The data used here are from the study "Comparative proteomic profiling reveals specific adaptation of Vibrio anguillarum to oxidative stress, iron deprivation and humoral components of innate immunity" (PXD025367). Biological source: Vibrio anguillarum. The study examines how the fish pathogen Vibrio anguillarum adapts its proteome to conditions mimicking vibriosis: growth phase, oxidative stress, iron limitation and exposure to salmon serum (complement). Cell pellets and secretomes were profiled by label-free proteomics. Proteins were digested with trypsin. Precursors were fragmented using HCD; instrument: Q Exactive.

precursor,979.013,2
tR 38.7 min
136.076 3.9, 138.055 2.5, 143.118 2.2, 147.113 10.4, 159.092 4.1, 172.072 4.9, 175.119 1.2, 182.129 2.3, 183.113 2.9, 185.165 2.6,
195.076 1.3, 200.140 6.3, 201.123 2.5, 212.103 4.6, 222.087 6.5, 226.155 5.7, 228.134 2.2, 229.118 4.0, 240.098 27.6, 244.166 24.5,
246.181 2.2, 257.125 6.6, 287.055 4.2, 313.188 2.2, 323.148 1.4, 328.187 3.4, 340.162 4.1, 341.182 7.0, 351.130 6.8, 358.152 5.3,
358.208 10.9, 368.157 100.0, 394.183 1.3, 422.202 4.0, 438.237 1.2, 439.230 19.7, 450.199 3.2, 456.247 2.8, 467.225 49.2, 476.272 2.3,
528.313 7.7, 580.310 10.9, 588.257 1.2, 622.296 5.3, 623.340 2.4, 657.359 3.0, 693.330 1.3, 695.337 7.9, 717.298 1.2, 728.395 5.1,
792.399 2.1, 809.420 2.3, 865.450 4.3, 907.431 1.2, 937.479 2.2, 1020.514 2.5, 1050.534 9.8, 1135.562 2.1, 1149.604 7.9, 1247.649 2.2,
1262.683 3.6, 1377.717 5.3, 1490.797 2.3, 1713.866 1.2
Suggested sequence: (pyro)-QQQVLDIVANHAEGINPK 0.99
Cleavages seen: 14 of 17
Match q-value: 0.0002
Protein: MarR family transcriptional regulator (EAY07_14760, A0AAW4ADX3)
Observed mass: 1956.011 Da
Interpreted peaks:
mz,ion
147.113,y_1
200.140,QV-CO internal
201.123,LD-CO internal
212.103,a_2
222.087,b_2-H2O
226.155,y_2-H2O
228.134,QV internal
229.118,LD internal
240.098,b_2
244.166,y_2
257.125,QQ internal
323.148,ANH internal
328.187,VLD internal
340.162,a_3
341.182,y_3-NH3
351.130,b_3-NH3
358.208,y_3
368.157,b_3
394.183,ANHA internal
439.230,a_4
450.199,b_4-NH3
456.247,QVLD internal
467.225,b_4
528.313,y_5
580.310,b_5
623.340,y_12-NH3++
657.359,y_6
695.337,b_6
728.395,y_7
865.450,y_8
1050.534,y_10
1149.604,y_11
1262.683,y_12
1377.717,y_13
1490.797,y_14
1713.866,b_16